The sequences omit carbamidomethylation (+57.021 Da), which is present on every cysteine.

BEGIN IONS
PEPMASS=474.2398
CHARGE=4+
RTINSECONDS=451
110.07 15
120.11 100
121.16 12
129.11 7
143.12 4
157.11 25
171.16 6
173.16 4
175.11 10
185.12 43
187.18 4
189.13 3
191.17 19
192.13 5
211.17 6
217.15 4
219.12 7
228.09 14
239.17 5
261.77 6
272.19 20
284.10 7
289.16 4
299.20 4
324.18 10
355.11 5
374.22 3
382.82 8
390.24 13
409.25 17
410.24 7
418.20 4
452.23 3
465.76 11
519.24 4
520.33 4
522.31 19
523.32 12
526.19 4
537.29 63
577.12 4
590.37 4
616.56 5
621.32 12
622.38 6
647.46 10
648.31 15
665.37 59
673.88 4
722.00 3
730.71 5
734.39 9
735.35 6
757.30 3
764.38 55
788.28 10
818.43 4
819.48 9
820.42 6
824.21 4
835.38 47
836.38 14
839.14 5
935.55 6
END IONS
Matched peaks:
ion	m/z
y1 +R	175.11
y2 +P	272.19
y3 +H	409.25
y4 +I	522.31
y4^2	261.77
y5 +V	621.32
y7 +TL	835.38
y10^2 +CHV	616.56
y13^2 +DNN	788.28
b2 +FA	219.12
y1-H2O	157.11
a2	191.17
y6 or b13-H2O^2	734.39
imm(H)	110.07
imm(F)	120.11
y5 M+1	622.38
y7 M+1	836.38
Possible sequences:
1. FATDNNCHVTLVIHPR (very strong)
PTMs: only the fixed ones
Monoisotopic mass: 1892.9316 Da
Precursor mass error: -0.8 ppm
Intensity explained: 41%
Bonds covered: 9 of 15
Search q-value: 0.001
Measured neutral mass: 1892.930 Da
Stretches of unproven order: F1-A2, D4-N6, C7-V9, T10-L11

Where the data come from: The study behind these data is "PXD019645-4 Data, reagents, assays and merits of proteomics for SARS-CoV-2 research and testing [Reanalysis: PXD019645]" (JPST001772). The proteins had been digested by trypsin. Recorded on Orbitrap Fusion Lumos. Fragment tolerance: 0.5 m/z.